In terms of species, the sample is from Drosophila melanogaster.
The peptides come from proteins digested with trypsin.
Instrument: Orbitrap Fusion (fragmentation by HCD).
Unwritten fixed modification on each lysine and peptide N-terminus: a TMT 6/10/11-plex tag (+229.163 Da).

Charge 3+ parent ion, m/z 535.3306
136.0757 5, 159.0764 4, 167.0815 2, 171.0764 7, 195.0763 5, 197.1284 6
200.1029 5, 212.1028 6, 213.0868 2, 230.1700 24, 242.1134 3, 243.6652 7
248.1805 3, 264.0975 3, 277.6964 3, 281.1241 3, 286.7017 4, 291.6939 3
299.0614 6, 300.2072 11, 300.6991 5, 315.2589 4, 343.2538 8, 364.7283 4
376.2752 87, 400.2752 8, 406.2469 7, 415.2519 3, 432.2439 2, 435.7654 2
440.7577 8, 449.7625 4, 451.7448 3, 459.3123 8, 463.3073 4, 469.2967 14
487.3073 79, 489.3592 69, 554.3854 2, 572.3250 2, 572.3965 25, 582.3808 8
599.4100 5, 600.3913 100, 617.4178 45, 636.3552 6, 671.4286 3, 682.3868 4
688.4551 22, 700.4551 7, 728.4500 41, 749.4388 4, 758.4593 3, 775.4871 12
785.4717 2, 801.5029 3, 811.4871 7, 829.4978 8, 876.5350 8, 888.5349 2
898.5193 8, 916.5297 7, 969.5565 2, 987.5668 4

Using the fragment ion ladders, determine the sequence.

Precursor record: m/z 535.3306 | charge 3+ | neutral mass 1602.970 Da.

y ions read from the C-terminal end; the starting point is water plus a proton (19.018):
y1 376.2752: +357.2574 = K(+229.16)
y2 489.3592: +113.0840 = L/I
y3 617.4178: +128.0586 = Q
y4 688.4551: +71.0373 = A
y5 775.4871: +87.0320 = S
y6 876.5350: +101.0479 = T
From the end of the y ladder to the whole peptide (MH+): 727.44 = a gap, left open

Starting from a proton (1.007), the b series reads from the N-terminus:
b1 343.2538: +342.2465 = L/I with the terminal +229.16
b2 400.2752: +57.0214 = G
b3 487.3073: +87.0321 = S
b4 600.3913: +113.0840 = L/I
b5 728.4500: +128.0587 = Q
b6 829.4978: +101.0478 = T
b7 916.5297: +87.0319 = S
b8 987.5668: +71.0371 = A
What remains between the final b ion and the whole peptide (MH+, less water)? 598.40 = a gap, left open

For the matched peptide, LGSIQTSAQLK, the calculated mass is 1602.971 Da. Note that the steps do not separate L from I.

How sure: 99%
Assigned peaks: 159.0764 int(SA) | 200.1029 int(AQ) | 230.1700 cleaved tag | 300.6991 y3-NH3 2+ | 315.2589 a1 | 343.2538 b1 | 376.2752 y1 | 400.2752 b2 | 459.3123 a3 | 469.2967 b3-H2O | 487.3073 b3 | 489.3592 y2 | 572.3965 a4 | 582.3808 b4-H2O | 599.4100 y3-H2O | 600.3913 b4 | 617.4178 y3 | 671.4286 y4-NH3 | 688.4551 y4 | 700.4551 a5 | 728.4500 b5 | 758.4593 y5-NH3 | 775.4871 y5 | 801.5029 a6 | 811.4871 b6-H2O | 829.4978 b6 | 876.5350 y6 | 888.5349 a7 | 898.5193 b7-H2O | 916.5297 b7 | 969.5565 b8-H2O | 987.5668 b8